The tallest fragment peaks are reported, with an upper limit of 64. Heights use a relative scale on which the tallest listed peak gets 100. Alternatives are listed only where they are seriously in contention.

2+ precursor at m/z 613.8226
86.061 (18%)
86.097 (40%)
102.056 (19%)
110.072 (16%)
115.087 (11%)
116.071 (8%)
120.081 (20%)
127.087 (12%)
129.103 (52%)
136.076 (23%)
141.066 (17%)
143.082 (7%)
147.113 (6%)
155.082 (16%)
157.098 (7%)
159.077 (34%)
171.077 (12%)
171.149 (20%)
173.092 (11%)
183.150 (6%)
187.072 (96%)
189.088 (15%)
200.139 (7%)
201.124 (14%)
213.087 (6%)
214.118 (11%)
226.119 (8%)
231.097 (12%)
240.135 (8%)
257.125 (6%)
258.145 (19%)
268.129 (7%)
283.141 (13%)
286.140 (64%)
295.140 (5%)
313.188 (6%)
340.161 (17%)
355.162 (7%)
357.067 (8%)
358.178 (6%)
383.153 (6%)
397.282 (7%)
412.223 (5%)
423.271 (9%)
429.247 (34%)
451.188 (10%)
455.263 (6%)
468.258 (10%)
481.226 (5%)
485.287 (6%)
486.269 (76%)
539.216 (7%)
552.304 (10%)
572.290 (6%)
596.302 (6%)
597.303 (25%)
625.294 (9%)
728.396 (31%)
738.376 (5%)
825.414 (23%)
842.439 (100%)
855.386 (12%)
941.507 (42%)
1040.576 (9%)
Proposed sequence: GEVVNIEGPGQK
Reliability: 99%
Mass error: +0.3 ppm; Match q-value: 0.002; Source protein: Dentin sialophosphoprotein (DSPP, Q9NZW4); Residues whose order the peaks leave open: G1-E2, I6-E7, P9-Q11
Explained peaks: Imm-L/I (86.097), Imm-E (102.056), int GP-CO (127.087), y1-H2O (129.103), y1 (147.113), int GP (155.082), a2 (159.077), b2 (187.072), int VN (214.118), a3 (258.145), b3-H2O (268.129), int PGQ (283.141), b3 (286.140), int VVN (313.188), int GPGQ (340.161), y4-NH3 (412.223), y4 (429.247), y5 (486.269), y6-H2O (597.303), y7 (728.396), y8-NH3 (825.414), y8 (842.439), y9 (941.507), y10 (1040.576)

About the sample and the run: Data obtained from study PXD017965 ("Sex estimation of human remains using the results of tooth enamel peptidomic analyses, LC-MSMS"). organism=Homo sapiens. No enzymatic digestion preceded the measurement of these peptides. Instrument: Q Exactive.